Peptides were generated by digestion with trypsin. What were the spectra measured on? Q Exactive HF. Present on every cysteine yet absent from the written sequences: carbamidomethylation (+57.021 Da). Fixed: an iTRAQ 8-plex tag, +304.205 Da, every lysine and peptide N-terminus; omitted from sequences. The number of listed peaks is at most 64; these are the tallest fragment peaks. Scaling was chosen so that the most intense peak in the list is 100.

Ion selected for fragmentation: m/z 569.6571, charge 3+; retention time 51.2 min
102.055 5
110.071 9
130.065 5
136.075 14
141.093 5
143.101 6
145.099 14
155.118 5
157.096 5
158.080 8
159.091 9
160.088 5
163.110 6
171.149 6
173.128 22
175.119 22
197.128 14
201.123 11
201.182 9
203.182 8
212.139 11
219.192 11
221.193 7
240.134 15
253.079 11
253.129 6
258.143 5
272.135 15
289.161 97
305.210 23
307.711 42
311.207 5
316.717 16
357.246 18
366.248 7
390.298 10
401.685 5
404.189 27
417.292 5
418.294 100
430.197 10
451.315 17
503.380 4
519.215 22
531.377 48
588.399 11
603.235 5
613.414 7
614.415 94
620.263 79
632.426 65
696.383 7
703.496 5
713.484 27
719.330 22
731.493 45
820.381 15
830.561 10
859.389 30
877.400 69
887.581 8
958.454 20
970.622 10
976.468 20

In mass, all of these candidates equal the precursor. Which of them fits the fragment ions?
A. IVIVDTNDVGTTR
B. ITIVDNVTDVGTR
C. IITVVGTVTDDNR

C; IITVVGTVTDDNR. b and y ions matched to peaks: 2 for A, 5 for B and 15 for C.

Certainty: almost certain
Ion assignments: y1 175.12, y2 289.16, y3 404.19, y4 519.22, y5 620.26, y6 719.33, y7 820.38, y8 877.40, y9 976.47, b1 418.29, b2 531.38, b3 632.43, b4 731.49, b5 830.56, b6 887.58, y2-NH3 272.14, y5-NH3 603.24, y7-H2O++ 401.69, y8-H2O 859.39, y8-H2O++ 430.20, y9-H2O 958.45, b3-H2O 614.42, b4-H2O 713.48, b7-H2O 970.62, a1 390.30, a2 503.38, a4 703.50, internal VG 157.10, internal TV-CO 173.13, internal TV 201.12, internal VGT-H2O 240.13, internal VGT 258.14, cleaved tag 305.21